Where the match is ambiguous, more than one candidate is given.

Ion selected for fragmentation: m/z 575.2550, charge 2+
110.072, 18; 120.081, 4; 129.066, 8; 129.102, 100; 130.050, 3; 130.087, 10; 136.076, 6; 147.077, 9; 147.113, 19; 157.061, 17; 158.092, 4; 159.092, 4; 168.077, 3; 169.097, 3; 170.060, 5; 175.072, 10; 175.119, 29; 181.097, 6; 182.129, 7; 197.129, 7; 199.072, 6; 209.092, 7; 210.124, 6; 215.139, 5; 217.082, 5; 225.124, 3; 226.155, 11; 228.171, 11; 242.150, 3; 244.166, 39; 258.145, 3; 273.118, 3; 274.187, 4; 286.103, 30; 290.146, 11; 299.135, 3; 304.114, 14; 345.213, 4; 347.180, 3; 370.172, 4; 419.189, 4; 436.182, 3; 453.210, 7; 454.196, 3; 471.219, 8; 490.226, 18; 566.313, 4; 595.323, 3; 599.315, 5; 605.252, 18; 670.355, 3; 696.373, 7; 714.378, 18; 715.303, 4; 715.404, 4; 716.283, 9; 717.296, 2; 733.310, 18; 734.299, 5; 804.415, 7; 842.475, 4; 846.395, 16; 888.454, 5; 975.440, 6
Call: SSEIQDAEDR [99%]
PTMs: none | Theoretical neutral mass: 1148.4946 Da | Mass error: +0.8 ppm | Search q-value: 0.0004 | Observed mass: 1148.495 Da
Peak identities: 175.119: y1, 290.146: y2, 419.189: y3, 490.226: y4, 605.252: y5, 733.310: y6, 846.395: y7, 975.440: y8, 175.072: b2, 304.114: b3, 158.092: y1-NH3, 273.118: y2-NH3, 715.303: y6-H2O, 716.283: y6-NH3, 157.061: b2-H2O, 286.103: b3-H2O, 147.077: a2

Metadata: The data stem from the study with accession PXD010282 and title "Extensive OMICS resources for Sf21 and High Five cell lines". Organisms in this study: Spodoptera frugiperda and Trichoplusia ni. Experimental condition: strain: Sf21; material: cells; extract: tryptic peptides, high pH reversed-phase prefractionated; method: MaxQuant Andromeda peak list, HCD FTMS. The digestion used trypsin. Charge deconvolution was applied to those fragments whose charge was readable.